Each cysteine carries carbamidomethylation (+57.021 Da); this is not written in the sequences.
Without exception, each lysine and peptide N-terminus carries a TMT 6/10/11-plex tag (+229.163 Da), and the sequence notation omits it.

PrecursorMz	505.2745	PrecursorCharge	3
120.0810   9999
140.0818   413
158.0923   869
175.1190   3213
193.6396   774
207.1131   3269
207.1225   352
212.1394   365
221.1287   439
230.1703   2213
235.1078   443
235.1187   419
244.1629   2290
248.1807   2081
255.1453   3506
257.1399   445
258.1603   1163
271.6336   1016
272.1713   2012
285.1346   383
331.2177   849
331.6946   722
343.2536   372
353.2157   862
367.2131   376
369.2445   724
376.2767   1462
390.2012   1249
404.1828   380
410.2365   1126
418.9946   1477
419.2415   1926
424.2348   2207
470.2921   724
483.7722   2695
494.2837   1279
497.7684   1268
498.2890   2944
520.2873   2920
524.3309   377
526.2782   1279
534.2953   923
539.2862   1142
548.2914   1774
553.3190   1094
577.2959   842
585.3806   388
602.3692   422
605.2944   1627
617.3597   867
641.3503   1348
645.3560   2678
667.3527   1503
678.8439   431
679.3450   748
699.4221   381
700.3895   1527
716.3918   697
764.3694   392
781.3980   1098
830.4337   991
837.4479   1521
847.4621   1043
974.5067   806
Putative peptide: REFANFTFPR
Posterior probability: 99%
Mods: only the fixed ones | Molecular formula: C68[13C]4H105N18[15N]O17 | Theoretical neutral mass: 1512.8040 Da | Precursor mass error: -1.6 ppm | Intensity explained: 54% | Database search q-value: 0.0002 | Protein: Sorting nexin-27 (SNX27, Q96L92) | Location: 209-218 | Protein's organism: Homo sapiens | Order not shown by the fragments: none
Annotated peaks: 175.1190 -> y1, 272.1713 -> y2, 419.2415 -> y3, 520.2873 -> y4, 667.3527 -> y5, 781.3980 -> y6, 193.6396 -> b1++, 258.1603 -> b2++, 331.6946 -> b3++, 367.2131 -> b4++, 847.4621 -> b5, 424.2348 -> b5++, 497.7684 -> b6++, 548.2914 -> b7++, 158.0923 -> y1-NH3, 255.1453 -> y2-NH3, 764.3694 -> y6-NH3, 498.2890 -> b2-NH3, 645.3560 -> b3-NH3, 716.3918 -> b4-NH3, 830.4337 -> b5-NH3, 539.2862 -> b7-H2O++, 120.0810 -> imm(F), 230.1703 -> intact tag

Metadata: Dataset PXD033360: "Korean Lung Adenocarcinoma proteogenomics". The sample was taken from Homo sapiens. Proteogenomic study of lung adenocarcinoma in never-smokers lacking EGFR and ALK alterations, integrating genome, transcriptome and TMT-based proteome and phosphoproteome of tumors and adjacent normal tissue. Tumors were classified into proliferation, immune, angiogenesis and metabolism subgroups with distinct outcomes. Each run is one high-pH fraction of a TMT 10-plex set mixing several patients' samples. The protease used was trypsin. Measured on Q Exactive (HCD).